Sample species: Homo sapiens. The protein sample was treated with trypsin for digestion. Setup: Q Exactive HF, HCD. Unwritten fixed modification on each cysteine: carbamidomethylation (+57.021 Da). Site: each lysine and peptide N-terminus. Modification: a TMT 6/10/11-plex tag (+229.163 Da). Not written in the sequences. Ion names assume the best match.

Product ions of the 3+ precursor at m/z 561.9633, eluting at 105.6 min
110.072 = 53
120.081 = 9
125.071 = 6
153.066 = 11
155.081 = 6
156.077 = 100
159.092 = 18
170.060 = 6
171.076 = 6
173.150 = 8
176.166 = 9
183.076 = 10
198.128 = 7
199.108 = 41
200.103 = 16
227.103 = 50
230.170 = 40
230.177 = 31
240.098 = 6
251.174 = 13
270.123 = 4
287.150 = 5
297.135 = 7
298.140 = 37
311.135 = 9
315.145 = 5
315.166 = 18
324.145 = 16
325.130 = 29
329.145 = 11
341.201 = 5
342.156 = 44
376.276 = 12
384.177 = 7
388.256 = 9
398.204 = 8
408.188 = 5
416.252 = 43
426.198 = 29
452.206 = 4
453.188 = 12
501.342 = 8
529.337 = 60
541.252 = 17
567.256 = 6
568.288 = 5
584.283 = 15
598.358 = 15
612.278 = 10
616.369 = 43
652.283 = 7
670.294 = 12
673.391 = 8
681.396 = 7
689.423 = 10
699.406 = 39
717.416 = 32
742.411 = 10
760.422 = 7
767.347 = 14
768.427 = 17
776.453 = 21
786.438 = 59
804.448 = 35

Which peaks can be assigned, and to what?
156.08 y1; 529.34 b2; 786.44 b5-H2O; 110.07 imm H; 227.10 int. PE; 342.16 y2; 416.25 b1; 616.37 b3; 199.11 int. PE-CO; 230.17 intact tag; 699.41 b4-H2O; 298.14 int. PEA; 804.45 b5; 717.42 b4; 426.20 int. PEAQ; 776.45 a5; 159.09 imm W; 541.25 y4; 200.10 int. AQ; 324.15 y2-H2O; 598.36 b3-H2O; 767.35 y6; 670.29 y5; 453.19 y3-NH3; 329.15 int. EAQ; 612.28 int. PEAQW; 689.42 a4; 388.26 a1; 311.14 int. EAQ-H2O; 501.34 a2; 384.18 y6^2; 652.28 y5-H2O; 287.15 int. QW-CO; 315.15 int. QW; 452.21 y3-H2O

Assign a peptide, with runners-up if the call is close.
WLSTSIPEAQWH
Match confidence: 0.99

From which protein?
Fatty acid synthase (FASN, P49327), residues 712 to 723.

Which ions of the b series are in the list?
b1, b2, b3, b4 and b5.